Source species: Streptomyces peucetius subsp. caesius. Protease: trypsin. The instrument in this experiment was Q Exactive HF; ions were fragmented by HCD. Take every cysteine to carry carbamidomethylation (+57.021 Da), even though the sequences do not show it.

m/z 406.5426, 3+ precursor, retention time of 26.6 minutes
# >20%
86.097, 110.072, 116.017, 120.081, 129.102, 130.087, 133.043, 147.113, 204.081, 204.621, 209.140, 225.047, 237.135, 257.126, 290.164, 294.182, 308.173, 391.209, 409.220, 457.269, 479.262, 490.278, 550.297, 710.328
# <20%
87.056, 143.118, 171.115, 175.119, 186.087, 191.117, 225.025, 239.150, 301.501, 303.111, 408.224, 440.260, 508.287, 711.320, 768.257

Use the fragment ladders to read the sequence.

Neutral precursor mass: 1216.606 Da, from m/z 406.5426 at charge 3+.

Series: y; read from: C-terminus; start: water plus a proton (19.018):
y1 147.113: +128.095 = K
y2 294.182: +147.069 = F
y3 408.224: +114.042 = N
y4 479.262: +71.038 = A
y5 550.297: +71.035 = A
y6 710.328: +160.031 = C(+57.02)
From the final y ion to the full peptide (MH+): 507.29 = residues left unassigned

The b-ion series, read from the N-terminus, with a start of 1.007 (one proton):
b2 237.135: +236.128 = perhaps H + V (order unknown)
b3 308.173: +71.038 = A
b4 409.220: +101.047 = T
b5 508.287: +99.067 = V

That gives {236.128}ATVCAANFK; these steps do not settle the rest.

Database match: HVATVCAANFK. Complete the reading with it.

The gap of 236.128 is HV, calculated 236.127.
The whole peptide comes to 1216.602 Da, against 1216.606 measured.

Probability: 99%
Annotated peaks:
87.056,Imm-N
110.072,Imm-H
120.081,Imm-F
129.102,y1-18
130.087,y1-17
133.043,Imm-C(cam)
143.118,int. VA-28
147.113,y1
171.115,int. VA
186.087,int. AN
209.140,a2
237.135,b2
257.126,int. AAN
290.164,b3-18
294.182,y2
303.111,int. CAA
308.173,b3
391.209,b4-18
408.224,y3
409.220,b4
479.262,y4
490.278,b5-18
508.287,b5
550.297,y5
710.328,y6